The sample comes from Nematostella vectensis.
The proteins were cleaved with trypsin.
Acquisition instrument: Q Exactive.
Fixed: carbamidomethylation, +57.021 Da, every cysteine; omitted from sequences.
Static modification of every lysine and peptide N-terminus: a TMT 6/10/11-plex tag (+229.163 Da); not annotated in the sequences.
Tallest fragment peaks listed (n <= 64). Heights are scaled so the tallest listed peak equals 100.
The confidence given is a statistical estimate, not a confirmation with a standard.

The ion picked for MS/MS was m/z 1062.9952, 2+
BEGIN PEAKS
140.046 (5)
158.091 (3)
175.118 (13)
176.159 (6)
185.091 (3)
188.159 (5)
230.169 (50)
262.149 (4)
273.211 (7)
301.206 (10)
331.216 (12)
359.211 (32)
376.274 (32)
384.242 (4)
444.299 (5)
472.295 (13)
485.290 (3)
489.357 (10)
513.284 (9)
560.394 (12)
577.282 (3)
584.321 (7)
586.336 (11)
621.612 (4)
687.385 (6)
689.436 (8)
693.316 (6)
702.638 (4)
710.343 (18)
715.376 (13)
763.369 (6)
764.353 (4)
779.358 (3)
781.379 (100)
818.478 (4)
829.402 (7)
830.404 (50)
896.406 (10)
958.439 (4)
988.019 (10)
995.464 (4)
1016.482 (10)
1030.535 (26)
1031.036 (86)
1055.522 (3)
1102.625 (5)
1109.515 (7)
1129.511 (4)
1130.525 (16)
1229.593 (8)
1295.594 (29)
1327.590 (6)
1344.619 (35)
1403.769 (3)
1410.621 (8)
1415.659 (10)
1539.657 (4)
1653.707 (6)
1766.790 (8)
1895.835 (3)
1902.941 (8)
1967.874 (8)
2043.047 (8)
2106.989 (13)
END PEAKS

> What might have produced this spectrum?
  ELNEDWNVDAPSYTSR (confidence 90%)

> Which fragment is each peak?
{"y1-NH3": 158.091, "y1": 175.118, "int. PS": 185.091, "cleaved tag": 230.169, "y2": 262.149, "a1": 331.216, "b1": 359.211, "a2": 444.299, "b2": 472.295, "b3": 586.336, "a4": 687.385, "y6-NH3": 693.316, "y6": 710.343, "b4": 715.376, "y7-H2O": 763.369, "y7-NH3": 764.353, "y7": 781.379, "b5": 830.404, "y8": 896.406, "y9": 995.464, "b6": 1016.482, "y10": 1109.515, "b7": 1130.525, "b8": 1229.593, "y11": 1295.594, "b9-NH3": 1327.590, "b9": 1344.619, "y12": 1410.621, "b10": 1415.659, "y13": 1539.657, "y14": 1653.707, "y15": 1766.790}

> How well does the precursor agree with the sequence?
The m/z should be 1063.0054 in theory, so the error is -9.6 ppm.

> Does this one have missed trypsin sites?
No missed cleavages.

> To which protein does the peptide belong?
Elongation factor 1-gamma (NEMVEDRAFT_v1g178546, A7RIW1), residues 373 to 388.